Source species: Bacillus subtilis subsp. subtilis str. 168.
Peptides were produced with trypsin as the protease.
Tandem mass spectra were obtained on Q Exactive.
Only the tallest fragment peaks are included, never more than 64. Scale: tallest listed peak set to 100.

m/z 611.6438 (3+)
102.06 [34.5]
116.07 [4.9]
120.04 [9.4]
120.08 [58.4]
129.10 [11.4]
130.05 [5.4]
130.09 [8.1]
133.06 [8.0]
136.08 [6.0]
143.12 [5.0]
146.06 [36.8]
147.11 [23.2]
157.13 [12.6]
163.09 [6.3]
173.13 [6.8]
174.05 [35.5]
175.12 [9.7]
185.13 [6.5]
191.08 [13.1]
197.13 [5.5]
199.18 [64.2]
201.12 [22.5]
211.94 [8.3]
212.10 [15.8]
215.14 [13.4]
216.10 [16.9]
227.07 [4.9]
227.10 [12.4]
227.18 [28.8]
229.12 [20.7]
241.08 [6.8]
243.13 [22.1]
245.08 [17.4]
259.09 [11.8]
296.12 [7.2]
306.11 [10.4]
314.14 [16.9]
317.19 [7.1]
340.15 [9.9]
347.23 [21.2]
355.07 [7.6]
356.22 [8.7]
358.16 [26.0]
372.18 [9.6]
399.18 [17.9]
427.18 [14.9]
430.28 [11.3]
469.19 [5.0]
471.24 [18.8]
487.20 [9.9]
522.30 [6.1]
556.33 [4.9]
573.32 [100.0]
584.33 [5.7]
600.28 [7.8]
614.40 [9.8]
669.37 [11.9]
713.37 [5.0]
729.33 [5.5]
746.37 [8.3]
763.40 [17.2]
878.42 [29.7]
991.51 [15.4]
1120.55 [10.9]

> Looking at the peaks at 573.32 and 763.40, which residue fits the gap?
Between the peaks lies a gap of 190.08, matching tryptophan (W) with oxidation to kynurenine, for which the residue mass is 190.07.

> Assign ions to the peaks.
147.11 → y1
347.23 → y3
573.32 → y5
763.40 → y6
878.42 → y7
991.51 → y8
1120.55 → y9
227.18 → b2
356.22 → b3
471.24 → b4
584.33 → b5
713.37 → b6
129.10 → y1-H2O
130.09 → y1-NH3
746.37 → y6-NH3
199.18 → a2
556.33 → a5
296.12 → internal-PES-H2O
314.14 → internal-PES
340.15 → internal-LED-H2O
358.16 → internal-LED
372.18 → internal-LEE
487.20 → internal-EDLE
102.06 → Imm-E

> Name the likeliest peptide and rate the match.
LLEDLEELDW[Trp->Kynurenin]PESIK
Conf.: 90%

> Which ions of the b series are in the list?
b2, b3, b4, b5 and b6.

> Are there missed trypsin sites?
No site was missed.

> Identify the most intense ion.
The identity of the m/z 573.32 peak is y5: the last 5 residues (PESIK), charge 1+.

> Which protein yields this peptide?
Leucine--tRNA ligase (leuS, P36430), residues 201 to 215.